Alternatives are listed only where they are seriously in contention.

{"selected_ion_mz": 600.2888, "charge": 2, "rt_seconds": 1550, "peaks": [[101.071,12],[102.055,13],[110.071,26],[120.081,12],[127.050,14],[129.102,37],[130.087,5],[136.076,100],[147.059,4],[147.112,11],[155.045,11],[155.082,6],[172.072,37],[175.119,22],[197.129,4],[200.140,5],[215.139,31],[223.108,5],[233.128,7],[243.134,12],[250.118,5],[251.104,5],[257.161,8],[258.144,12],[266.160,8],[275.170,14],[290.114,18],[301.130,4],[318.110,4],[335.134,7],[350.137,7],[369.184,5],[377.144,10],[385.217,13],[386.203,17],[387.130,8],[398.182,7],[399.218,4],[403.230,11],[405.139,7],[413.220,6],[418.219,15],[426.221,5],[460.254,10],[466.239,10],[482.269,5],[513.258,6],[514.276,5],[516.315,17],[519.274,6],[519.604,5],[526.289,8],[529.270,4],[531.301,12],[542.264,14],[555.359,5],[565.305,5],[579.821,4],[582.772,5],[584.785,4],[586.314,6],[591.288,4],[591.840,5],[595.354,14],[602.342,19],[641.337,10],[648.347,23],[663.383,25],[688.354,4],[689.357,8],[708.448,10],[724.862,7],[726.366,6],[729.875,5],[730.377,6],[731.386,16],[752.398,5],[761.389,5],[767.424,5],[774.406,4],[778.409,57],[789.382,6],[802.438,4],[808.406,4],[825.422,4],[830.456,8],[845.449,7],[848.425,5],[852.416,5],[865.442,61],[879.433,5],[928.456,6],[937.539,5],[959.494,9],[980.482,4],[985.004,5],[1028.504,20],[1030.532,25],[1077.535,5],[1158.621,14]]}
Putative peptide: GNYSDFLQQK (near certain)
Mods: none | Error: +1.0 ppm | Backbone bonds with an ion: 8 of 9 | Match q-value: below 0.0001 | Protein match: ABC transporter related (Amuc_0996, B2UQT9) | Species: Akkermansia muciniphila
Identified fragments:
immonium Y	136.08
y7	865.44
y6	778.41
b2	172.07
y1-18	129.10
y5	663.38
y8	1028.50
y4	516.32
y3-17	386.20
y2	275.17
y3-18	385.22
immonium F	120.08
immonium Q	101.07
y2-17	258.14
y3	403.23
b2-17	155.05
y1	147.11
y2-18	257.16
b3	335.13
SDF internal	350.14
b4-17	405.14
y1-17	130.09
y6-17	761.39
p-18(2+)	591.29
b3-17	318.11

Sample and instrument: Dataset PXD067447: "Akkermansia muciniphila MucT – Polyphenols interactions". Material from Akkermansia muciniphila ATCC BAA-835 was analysed. Conditions of this sample: strain: MucT (ATCC BAA-835); material: cells; medium: basal medium; treatment: vehicle control; time: 12 h. For digestion, trypsin was used. Precursors were fragmented using HCD; instrument: Orbitrap Exploris 480.